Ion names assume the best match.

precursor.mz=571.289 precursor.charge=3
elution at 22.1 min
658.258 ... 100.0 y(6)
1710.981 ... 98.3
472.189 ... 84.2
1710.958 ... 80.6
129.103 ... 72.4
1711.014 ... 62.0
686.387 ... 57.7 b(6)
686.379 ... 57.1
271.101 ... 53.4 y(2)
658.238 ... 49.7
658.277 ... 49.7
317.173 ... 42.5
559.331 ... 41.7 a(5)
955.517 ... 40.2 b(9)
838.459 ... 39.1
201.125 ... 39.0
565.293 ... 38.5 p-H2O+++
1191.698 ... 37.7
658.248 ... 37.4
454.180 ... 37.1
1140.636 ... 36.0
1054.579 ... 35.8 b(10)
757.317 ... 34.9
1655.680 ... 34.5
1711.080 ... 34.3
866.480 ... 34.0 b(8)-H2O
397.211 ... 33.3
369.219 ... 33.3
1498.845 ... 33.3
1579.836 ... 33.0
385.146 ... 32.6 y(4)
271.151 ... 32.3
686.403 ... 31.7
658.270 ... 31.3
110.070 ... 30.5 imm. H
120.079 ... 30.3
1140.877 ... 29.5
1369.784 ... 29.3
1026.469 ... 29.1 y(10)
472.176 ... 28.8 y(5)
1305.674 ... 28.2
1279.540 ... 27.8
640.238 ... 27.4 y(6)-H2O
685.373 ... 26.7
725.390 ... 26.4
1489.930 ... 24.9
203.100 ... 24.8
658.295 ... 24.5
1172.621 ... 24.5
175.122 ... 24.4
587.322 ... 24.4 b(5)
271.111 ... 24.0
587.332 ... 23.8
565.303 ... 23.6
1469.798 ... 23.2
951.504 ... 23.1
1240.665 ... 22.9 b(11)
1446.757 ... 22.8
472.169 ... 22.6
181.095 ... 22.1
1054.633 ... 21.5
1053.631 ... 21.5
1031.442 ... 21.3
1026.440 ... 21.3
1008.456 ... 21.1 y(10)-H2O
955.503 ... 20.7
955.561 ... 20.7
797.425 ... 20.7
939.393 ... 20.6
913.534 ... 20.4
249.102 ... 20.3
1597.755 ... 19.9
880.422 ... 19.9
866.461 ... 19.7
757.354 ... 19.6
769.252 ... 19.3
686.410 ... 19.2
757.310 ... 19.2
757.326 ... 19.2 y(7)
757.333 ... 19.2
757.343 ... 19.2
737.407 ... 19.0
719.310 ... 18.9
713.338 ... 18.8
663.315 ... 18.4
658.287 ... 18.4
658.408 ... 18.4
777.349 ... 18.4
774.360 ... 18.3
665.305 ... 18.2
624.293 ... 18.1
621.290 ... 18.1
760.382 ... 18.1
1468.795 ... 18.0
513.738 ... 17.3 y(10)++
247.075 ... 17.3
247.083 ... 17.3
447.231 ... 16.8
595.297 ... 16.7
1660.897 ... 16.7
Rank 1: VKDMLVPTAVWSGGHD
Match confidence: 90%
Molecular formula: C76H118N20O23S; Monoisotopic mass: 1710.8399 Da; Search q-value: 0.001; Observed mass: 1710.845 Da; Order not shown by the fragments: V1-L5, P7-A9, H15-D16

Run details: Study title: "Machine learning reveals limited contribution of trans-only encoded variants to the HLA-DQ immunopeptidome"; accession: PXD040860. The analysed material came from Homo sapiens. Conditions of this sample: run type: fraction series; strain: IHW09013; material: HLA-homozygous B lymphoblastoid cells; medium: RPMI with 15% fetal bovine serum and sodium pyruvate; extract: HLA-DQ-bound peptides (SPVL3 antibody affinity eluate); fraction: RP-HPLC fraction 22. These peptides were analyzed without prior protease digestion. Analysis was carried out on TripleTOF 5600.